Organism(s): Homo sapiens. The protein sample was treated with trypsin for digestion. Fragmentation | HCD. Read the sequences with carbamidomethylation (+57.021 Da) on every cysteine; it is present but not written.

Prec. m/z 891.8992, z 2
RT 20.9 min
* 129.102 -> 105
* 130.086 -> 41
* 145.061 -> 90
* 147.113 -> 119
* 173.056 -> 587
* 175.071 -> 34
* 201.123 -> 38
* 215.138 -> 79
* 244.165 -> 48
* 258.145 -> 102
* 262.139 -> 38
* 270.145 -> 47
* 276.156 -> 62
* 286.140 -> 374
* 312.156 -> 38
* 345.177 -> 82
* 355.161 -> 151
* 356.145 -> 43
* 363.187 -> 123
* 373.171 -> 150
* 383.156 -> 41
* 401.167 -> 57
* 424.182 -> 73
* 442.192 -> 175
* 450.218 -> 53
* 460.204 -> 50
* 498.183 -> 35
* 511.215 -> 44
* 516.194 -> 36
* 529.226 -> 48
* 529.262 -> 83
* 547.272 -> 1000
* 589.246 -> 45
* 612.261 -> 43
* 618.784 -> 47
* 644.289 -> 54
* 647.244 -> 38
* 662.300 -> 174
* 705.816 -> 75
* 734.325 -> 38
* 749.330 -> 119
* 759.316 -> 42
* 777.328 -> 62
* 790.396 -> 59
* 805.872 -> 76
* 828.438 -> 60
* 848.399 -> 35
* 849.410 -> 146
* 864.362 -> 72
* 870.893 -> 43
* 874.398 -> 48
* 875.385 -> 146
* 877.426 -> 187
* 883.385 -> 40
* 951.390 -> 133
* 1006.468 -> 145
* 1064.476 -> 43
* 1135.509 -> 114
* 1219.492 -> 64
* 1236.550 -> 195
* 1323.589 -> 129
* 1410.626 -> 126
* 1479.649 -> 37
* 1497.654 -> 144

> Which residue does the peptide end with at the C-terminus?
K, lysine.

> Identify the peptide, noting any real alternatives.
[+43.0058]-ELSSSTEESKDPSSEK (99%)

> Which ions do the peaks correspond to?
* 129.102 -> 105 y1-H2O+
* 130.086 -> 41 y1-NH3+
* 145.061 -> 90 a1+
* 147.113 -> 119 y1+
* 173.056 -> 587 b1+
* 175.071 -> 34 int SS
* 201.123 -> 38 int LS
* 215.138 -> 79 n/a
* 244.165 -> 48 n/a
* 258.145 -> 102 a2+
* 262.139 -> 38 n/a
* 270.145 -> 47 n/a
* 276.156 -> 62 y2+
* 286.140 -> 374 b2+
* 312.156 -> 38 n/a
* 345.177 -> 82 a3+
* 355.161 -> 151 b3-H2O+
* 356.145 -> 43 n/a
* 363.187 -> 123 y3+
* 373.171 -> 150 b3+
* 383.156 -> 41 n/a
* 401.167 -> 57 int PSSE
* 424.182 -> 73 n/a
* 442.192 -> 175 b4-H2O+
* 450.218 -> 53 y4+
* 460.204 -> 50 b4+
* 498.183 -> 35 n/a
* 511.215 -> 44 n/a
* 516.194 -> 36 n/a
* 529.226 -> 48 b5-H2O+
* 529.262 -> 83 y5-H2O+
* 547.272 -> 1000 y5+
* 589.246 -> 45 n/a
* 612.261 -> 43 n/a
* 618.784 -> 47 y11++
* 644.289 -> 54 y6-H2O+
* 647.244 -> 38 n/a
* 662.300 -> 174 y6+
* 705.816 -> 75 y13++
* 734.325 -> 38 n/a
* 749.330 -> 119 y14++
* 759.316 -> 42 b7-H2O+
* 777.328 -> 62 b7+
* 790.396 -> 59 y7+
* 805.872 -> 76 y15++
* 828.438 -> 60 n/a
* 848.399 -> 35 n/a
* 849.410 -> 146 n/a
* 864.362 -> 72 n/a
* 870.893 -> 43 n/a
* 874.398 -> 48 n/a
* 875.385 -> 146 n/a
* 877.426 -> 187 y8+
* 883.385 -> 40 p-NH3++
* 951.390 -> 133 n/a
* 1006.468 -> 145 y9+
* 1064.476 -> 43 n/a
* 1135.509 -> 114 y10+
* 1219.492 -> 64 b11-NH3+
* 1236.550 -> 195 y11+
* 1323.589 -> 129 y12+
* 1410.626 -> 126 y13+
* 1479.649 -> 37 y14-H2O+
* 1497.654 -> 144 y14+

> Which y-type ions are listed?
y1, y2, y3, y4, y5, y6, y7, y8, y9, y10, y11, y12, y13, y14 and y15.

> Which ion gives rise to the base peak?
Peak m/z 547.272 -> y5+: the last 5 residues (PSSEK), charge 1+.